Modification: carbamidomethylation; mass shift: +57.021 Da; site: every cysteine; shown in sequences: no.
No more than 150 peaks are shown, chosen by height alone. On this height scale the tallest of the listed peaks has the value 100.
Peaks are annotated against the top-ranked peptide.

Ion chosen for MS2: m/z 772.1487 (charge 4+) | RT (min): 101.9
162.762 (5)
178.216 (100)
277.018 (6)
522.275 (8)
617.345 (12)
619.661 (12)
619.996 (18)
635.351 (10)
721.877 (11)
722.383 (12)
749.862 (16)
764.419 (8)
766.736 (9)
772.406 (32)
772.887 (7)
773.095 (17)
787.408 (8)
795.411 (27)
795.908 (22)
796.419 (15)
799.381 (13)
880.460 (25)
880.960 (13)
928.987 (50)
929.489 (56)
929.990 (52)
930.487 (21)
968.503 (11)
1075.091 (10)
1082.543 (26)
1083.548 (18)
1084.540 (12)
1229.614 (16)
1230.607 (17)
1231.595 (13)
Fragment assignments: 721.877 y12 2+; 795.411 y13 2+; 880.460 y15 2+; 928.987 y16 2+; 619.661 y16 3+; 522.275 b5; 635.351 b6; 968.503 b8; 1082.543 b9; 1229.614 b10; 617.345 b6-H2O; 764.419 b7-H2O; 619.996 y16 3+ isotope; 722.383 y12 2+ isotope; 795.908 y13 2+ isotope; 880.960 y15 2+ isotope; 929.489 y16 2+ isotope; 929.990 y16 2+ 2nd isotope; 930.487 y16 2+ 3rd isotope; 1083.548 b9 isotope; 1230.607 b10 isotope
Best candidate: EAALHIFWNFPGIFGNQQQHYLDVIK (90%)
Explained intensity: 63% | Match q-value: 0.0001 | From protein: Importin-5 (IPO5, O00410) | Precursor neutral mass: 3084.566 Da

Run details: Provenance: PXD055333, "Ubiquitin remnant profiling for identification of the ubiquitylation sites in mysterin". The specimen is from Homo sapiens. Recorded for this sample: strain: HEK293T; material: cells; genotype: mysterin RZ finger mutant (H4509A) overexpression; extract: K-ε-GG ubiquitin remnant peptide enrichment. The digest was prepared with trypsin. Spectra were recorded on Orbitrap Fusion Lumos using HCD fragmentation.